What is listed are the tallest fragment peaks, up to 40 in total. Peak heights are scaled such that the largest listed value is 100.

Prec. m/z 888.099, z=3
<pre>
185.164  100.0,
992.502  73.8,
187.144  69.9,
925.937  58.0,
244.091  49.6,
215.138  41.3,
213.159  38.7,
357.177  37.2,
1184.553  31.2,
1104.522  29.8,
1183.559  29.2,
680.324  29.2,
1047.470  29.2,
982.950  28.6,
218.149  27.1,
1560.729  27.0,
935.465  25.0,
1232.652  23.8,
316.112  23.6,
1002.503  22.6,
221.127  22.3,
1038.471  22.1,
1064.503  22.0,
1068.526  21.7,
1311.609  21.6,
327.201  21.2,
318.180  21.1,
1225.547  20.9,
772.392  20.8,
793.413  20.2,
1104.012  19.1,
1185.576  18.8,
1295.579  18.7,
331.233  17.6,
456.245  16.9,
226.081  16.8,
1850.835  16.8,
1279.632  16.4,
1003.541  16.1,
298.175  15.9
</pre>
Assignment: VINELENPDMDLSKEYMYFLAK - 99%
Mods: none; Monoisotopic mass: 2661.2706 Da; Explained intensity: 54%; Cleavages seen: 12 of 21; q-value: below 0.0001; From protein: DGQHR domain-containing protein (BATR1942_07685, A0ABN3ZAB1); Observed mass: 2661.275 Da; Stretches of unproven order: V1-I2, P8-L12, S13-K14, M17-F19, A21-K22
Labelled peaks:
185.164  a2
925.937  y15++
244.091  NE internal
213.159  b2
357.177  INE internal
1104.522  y18++ isotope
1047.470  y17++
982.950  y16++
218.149  y2
935.465  y7
1038.471  y17-H2O++
1064.503  y8
327.201  b3
1225.547  y20++
772.392  y6
1104.012  y18++
331.233  y3
456.245  b4
226.081  NE-H2O internal
1850.835  y15
1279.632  y10
Probable second peptide in the scan: TITFQDFQLSSDLMK, 2+, precursor 887.44. Ions: b2 215.138, y6 680.324, y7 793.413, y9 1068.526, y10 1183.559, y11 1311.609

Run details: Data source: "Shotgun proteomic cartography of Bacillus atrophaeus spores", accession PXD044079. The sample material stems from Bacillus atrophaeus ATCC 9372. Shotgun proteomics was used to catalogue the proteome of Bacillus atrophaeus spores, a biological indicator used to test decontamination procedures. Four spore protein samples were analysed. Spore proteins briefly migrated on SDS-PAGE, excised as a single band, trypsin digested, and analysed by LC-MS/MS on a Q Exactive HF. The sample: strain: ATCC 9372; material: spores; extract: SDS-PAGE single band, trypsin digest. Enzyme used for proteolysis: trypsin. The instrument in this experiment was Q Exactive HF.